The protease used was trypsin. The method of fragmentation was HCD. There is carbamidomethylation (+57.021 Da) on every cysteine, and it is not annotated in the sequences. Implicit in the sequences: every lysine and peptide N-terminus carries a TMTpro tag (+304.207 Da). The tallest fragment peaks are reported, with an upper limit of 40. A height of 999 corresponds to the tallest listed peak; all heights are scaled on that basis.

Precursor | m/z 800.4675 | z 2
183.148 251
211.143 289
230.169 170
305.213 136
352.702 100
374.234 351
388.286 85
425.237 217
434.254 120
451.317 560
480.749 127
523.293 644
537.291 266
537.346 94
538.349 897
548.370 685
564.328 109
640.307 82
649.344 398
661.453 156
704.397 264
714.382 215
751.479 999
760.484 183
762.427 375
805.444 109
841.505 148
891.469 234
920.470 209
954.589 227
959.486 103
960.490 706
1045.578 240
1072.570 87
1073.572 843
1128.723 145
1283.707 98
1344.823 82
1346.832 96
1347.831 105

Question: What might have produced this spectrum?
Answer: S[+79.9663]PASLVLPK
Confidence: very strong

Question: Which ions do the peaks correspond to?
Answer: y1 (451.317), y2 (548.370), y3 (661.453), y8 (1128.723), b6-H3PO4 (841.505), b7-H3PO4 (954.589), prec-H3PO4²⁺ (751.479), cleaved tag (305.213)

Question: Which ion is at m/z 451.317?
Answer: At m/z 451.317 the ion is y1, which denotes the last residue (K), charge 1+.